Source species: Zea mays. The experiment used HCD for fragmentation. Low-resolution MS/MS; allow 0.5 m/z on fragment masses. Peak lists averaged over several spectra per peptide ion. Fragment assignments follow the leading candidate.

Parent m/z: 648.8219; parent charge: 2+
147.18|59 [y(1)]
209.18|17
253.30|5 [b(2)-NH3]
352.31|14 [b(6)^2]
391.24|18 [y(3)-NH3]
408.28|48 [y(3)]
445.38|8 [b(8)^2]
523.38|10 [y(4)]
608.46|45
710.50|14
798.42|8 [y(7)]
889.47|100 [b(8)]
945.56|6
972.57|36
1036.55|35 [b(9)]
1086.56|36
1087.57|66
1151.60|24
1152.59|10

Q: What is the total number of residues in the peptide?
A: Length: 11 residues.

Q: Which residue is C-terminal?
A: Lysine, i.e. K.

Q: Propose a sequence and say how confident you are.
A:
1) RLTQGM(ox)ADFNK, 0.99

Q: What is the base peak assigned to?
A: m/z 889.47 is due to b(8), that is, the first 8 residues (RLTQGMAD), charge 1+.

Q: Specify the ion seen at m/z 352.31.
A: m/z 352.31 is labelled b(6)^2, which refers to the first 6 residues (RLTQGM), charge 2+.